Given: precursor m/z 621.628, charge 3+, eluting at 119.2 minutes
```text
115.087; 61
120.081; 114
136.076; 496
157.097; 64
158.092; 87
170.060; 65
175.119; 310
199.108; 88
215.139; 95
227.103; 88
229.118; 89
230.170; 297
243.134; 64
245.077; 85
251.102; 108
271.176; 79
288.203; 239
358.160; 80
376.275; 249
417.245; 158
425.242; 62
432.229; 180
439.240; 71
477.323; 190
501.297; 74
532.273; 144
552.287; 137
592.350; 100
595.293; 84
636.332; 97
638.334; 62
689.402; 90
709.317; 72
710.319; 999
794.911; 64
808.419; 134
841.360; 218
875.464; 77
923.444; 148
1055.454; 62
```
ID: [TMT6plex]-SDYDMVDYLN[Deamidated]ELR
Confidence: 99%
Other possibilities: none
Modifications: a TMT 6/10/11-plex tag on the N-terminus and deamidation on N10
Calculated monoisotopic mass: 1861.8607 Da
Bonds covered: 10 of 12
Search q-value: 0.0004
Protein match: Importin subunit beta-1 (KPNB1, Q14974)
Species: Homo sapiens
Residues the ladder does not order: S1-D2, Y8-L9
Ions assigned:
```text
115.087; 61 (n/a)
120.081; 114 (n/a)
136.076; 496 (imm Y)
157.097; 64 (n/a)
158.092; 87 (y1-NH3)
170.060; 65 (n/a)
175.119; 310 (y1)
199.108; 88 (n/a)
215.139; 95 (internal EL-CO)
227.103; 88 (n/a)
229.118; 89 (internal LN[Deamidated])
230.170; 297 (tag ion)
243.134; 64 (internal EL)
245.077; 85 (internal N[Deamidated]E)
251.102; 108 (n/a)
271.176; 79 (y2-NH3)
288.203; 239 (y2)
358.160; 80 (internal LN[Deamidated]E)
376.275; 249 (n/a)
417.245; 158 (y3)
425.242; 62 (n/a)
432.229; 180 (b2)
439.240; 71 (n/a)
477.323; 190 (n/a)
501.297; 74 (n/a)
532.273; 144 (y4)
552.287; 137 (n/a)
592.350; 100 (n/a)
595.293; 84 (b3)
636.332; 97 (n/a)
638.334; 62 (n/a)
689.402; 90 (n/a)
709.317; 72 (n/a)
710.319; 999 (b4)
794.911; 64 (n/a)
808.419; 134 (y6)
841.360; 218 (b5)
875.464; 77 (n/a)
923.444; 148 (y7)
1055.454; 62 (b7)
```

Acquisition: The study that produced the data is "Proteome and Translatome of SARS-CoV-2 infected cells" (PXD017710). Biological source: Homo sapiens. Conditions of this sample: run type: fraction series; material: cells; fraction: 2. Digestion enzyme: trypsin. How were the spectra acquired? On Q Exactive HF, using HCD.